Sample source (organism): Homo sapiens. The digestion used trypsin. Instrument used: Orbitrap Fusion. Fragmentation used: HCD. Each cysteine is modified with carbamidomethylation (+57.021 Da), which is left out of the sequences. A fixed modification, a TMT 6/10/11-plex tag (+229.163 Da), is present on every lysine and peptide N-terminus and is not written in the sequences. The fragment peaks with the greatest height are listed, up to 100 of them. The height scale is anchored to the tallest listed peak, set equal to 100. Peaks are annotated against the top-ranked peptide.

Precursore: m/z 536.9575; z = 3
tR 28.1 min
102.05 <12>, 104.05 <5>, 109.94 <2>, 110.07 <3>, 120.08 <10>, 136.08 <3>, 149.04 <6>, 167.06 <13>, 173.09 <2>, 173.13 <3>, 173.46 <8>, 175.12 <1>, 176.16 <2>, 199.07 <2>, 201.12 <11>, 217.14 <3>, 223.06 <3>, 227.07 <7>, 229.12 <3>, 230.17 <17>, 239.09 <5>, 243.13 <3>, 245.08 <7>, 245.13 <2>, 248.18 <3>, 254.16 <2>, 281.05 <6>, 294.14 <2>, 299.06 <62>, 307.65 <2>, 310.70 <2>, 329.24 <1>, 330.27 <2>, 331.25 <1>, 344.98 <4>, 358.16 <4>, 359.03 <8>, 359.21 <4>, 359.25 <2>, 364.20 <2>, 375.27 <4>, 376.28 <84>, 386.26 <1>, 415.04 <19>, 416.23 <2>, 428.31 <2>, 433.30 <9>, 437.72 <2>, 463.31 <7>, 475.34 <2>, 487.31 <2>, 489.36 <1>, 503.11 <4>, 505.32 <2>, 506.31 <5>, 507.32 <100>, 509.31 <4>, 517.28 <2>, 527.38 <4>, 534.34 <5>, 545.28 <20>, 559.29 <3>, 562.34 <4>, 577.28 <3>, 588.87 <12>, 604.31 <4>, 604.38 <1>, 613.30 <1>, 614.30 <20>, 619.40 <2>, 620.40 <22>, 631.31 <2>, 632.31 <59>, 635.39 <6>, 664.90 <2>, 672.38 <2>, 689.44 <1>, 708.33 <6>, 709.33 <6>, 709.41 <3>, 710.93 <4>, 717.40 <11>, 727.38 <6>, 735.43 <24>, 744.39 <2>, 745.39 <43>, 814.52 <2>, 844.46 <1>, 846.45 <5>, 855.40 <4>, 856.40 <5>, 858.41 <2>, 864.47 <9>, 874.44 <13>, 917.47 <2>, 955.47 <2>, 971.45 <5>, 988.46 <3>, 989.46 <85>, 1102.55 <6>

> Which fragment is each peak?
376.28 [y1], 507.32 [y2], 254.16 [y2²⁺], 620.40 [y3], 310.70 [y3²⁺], 735.43 [y4], 864.47 [y5], 359.21 [b1], 416.23 [b2], 545.28 [b3], 632.31 [b4], 745.39 [b5], 874.44 [b6], 989.46 [b7], 1102.55 [b8], 359.25 [y1-NH3], 846.45 [y5-H2O], 614.30 [b4-H2O], 727.38 [b5-H2O], 971.45 [b7-H2O], 517.28 [a3], 604.31 [a4], 717.40 [a5], 173.13 [internal SL-CO], 201.12 [internal SL], 227.07 [internal ED-H2O], 229.12 [internal DL], 243.13 [internal LE], 245.08 [internal ED], 358.16 [internal LED], 102.05 [Imm-E], 104.05 [Imm-M], 230.17 [intact tag]

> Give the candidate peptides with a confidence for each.
EGESLEDLMK
Certainty: 99%

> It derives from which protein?
Plastin-2 (LCP1, P13796), residues 254 to 263.

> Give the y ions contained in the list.
y1, y2, y3, y4 and y5.